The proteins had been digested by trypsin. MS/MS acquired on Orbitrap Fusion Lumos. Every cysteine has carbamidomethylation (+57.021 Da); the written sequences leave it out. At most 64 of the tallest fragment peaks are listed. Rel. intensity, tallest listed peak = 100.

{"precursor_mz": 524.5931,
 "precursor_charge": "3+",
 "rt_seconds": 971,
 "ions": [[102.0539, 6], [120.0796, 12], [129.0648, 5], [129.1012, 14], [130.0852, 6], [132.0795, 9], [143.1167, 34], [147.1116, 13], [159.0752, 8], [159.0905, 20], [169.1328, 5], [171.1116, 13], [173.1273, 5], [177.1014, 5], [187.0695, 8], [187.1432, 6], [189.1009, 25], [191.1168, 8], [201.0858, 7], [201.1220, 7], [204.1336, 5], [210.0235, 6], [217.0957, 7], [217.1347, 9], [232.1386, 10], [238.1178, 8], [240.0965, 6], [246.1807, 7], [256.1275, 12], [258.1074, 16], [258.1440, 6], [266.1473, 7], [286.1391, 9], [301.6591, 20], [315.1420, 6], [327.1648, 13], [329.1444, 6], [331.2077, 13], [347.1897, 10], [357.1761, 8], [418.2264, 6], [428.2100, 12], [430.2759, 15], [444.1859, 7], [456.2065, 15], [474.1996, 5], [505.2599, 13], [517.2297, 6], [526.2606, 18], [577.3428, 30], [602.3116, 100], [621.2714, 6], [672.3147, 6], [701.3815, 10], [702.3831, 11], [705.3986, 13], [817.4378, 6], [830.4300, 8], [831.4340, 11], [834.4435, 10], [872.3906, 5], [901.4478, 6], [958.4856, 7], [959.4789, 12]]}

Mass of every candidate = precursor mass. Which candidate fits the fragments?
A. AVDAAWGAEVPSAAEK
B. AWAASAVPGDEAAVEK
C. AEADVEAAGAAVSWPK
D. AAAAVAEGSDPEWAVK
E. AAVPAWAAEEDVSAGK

A; AVDAAWGAEVPSAAEK. Matches among the b and y ions: 14 for A, 1 for B, 2 for C, 2 for D and 2 for E.

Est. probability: 99%
Ions assigned:
102.0539	immonium E
129.0648	int. GA
129.1012	y1-H2O
130.0852	y1-NH3
143.1167	a2
147.1116	y1
159.0752	int. SA
159.0905	immonium W
171.1116	b2
187.0695	int. DA
201.0858	int. AE
238.1178	int. PSA-H2O
256.1275	int. PSA
258.1074	int. DAA
258.1440	a3
286.1391	b3
301.6591	y6++
315.1420	int. AWG
327.1648	int. PSAA
347.1897	y3
357.1761	b4
418.2264	y4
428.2100	b5
444.1859	int. DAAW
456.2065	int. PSAAE
505.2599	y5
602.3116	y6
701.3815	y7
830.4300	y8
901.4478	y9
958.4856	y10